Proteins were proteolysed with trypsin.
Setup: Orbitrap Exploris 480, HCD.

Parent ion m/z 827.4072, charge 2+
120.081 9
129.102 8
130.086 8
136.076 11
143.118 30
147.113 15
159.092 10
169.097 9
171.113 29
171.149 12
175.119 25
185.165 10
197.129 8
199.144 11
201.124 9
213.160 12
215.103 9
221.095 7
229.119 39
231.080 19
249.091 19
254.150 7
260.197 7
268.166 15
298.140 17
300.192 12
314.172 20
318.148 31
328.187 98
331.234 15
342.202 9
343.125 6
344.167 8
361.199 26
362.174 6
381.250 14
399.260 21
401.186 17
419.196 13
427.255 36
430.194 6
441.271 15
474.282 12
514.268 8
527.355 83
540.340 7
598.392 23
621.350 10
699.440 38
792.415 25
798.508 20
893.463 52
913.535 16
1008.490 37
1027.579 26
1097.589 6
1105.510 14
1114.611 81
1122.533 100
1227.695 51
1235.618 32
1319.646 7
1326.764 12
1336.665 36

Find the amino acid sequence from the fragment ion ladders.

The precursor's neutral mass is 1652.800 Da, given m/z 827.4072 and charge 2+.

Reading the y ions from the C-terminus, with water plus a proton (19.018) as the start:
y1 175.119: +156.101 = R
y2 361.199: +186.080 = W
y3 474.282: +113.083 = L/I
y4 621.350: +147.068 = F
y6 792.415: +171.065 = perhaps G + N (order unknown)
y7 893.463: +101.048 = T
y8 1008.490: +115.027 = D
y9 1122.533: +114.043 = N
y10 1235.618: +113.085 = L/I
y11 1336.665: +101.047 = T
Beyond the last y ion, up to the whole peptide (MH+): 317.14 = a stretch of undetermined residues

b ladder, read from the N-terminal end, beginning with a proton (1.007):
b2 171.113: +170.106 = perhaps A + V, or G + L/I (order unknown)
b3 318.148: +147.035 = M(+15.99)
b4 419.196: +101.048 = T

These steps get as far as {170.106}M[Oxidation]TLNDT{171.065}FLWR, leaving the gaps open. Any L could be I.

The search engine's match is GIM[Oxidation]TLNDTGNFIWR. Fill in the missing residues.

GI accounts for the 170.106 gap (calc. 170.106).
GN accounts for the 171.065 gap (calc. 171.064).
The peptide's calculated mass is 1652.798 Da.

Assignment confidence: 99%
Peaks accounted for: 1122.533 -> y9; 893.463 -> y7; 1008.490 -> y8; 1336.665 -> y11; 1235.618 -> y10; 318.148 -> b3; 143.118 -> a2; 171.113 -> b2; 361.199 -> y2; 175.119 -> y1; 792.415 -> y6; 401.186 -> b4-H2O; 1105.510 -> y9-NH3; 419.196 -> b4; 474.282 -> y3; 621.350 -> y4; 159.092 -> imm(W); 120.081 -> imm(F); 514.268 -> b5-H2O; 1319.646 -> y11-NH3; 254.150 -> b3-CH4SO; 362.174 -> internal IM[Oxidation]T
Apparently also in the isolation window: LDVVLSNDVTAPVAIK, 2+, precursor 827.47. Ions: 147.113 -> y1; 229.119 -> b2; 260.197 -> y2; 328.187 -> b3; 331.234 -> y3; 427.255 -> b4; 527.355 -> y5; 540.340 -> b5; 598.392 -> y6; 699.440 -> y7; 798.508 -> y8; 913.535 -> y9; 1027.579 -> y10; 1114.611 -> y11; 1227.695 -> y12; 1326.764 -> y13